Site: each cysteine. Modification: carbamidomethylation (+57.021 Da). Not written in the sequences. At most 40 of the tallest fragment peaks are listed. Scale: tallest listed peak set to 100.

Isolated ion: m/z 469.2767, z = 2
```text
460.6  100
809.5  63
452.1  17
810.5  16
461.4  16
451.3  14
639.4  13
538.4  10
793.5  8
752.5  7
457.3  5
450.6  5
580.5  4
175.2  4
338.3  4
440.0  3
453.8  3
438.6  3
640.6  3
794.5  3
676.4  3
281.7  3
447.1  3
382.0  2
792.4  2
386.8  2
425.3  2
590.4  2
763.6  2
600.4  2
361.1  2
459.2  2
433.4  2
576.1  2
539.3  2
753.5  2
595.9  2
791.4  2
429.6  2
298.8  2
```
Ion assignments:
ion	m/z
y1	175.2
y2	338.3
y3	451.3
precursor-H2O^2	460.6
y4	538.4
y4 13C	539.3
b6	600.4
y5	639.4
y6	752.5
y6 13C	753.5
b7	763.6
y7-NH3	792.4
y7	809.5
y7 13C	810.5
Candidate peptides:
* KGLTSLYR (0.99)
Formula: C42H72N12O12; Theoretical neutral mass: 936.5393 Da; Share of listed intensity explained: 70%; Bonds covered: 7 of 7; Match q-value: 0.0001; From protein: Nuclear transport factor 2 (BN1708_010848, A0A0G4MUG4); Residues: 26-33; Taxon: Verticillium longisporum; Measured neutral mass: 936.539 Da

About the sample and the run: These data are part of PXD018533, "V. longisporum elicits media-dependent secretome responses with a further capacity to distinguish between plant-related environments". The biological material was derived from Verticillium longisporum. Sample conditions: strain: Vl43; material: culture supernatant (exoproteome); medium: simulated xylem medium; time: 4 days in test medium after 4 days pre-culture. Enzyme: trypsin. Instrument: LTQ Orbitrap Velos (fragmentation by CID). The fragment scans are low resolution (about ±0.5 m/z).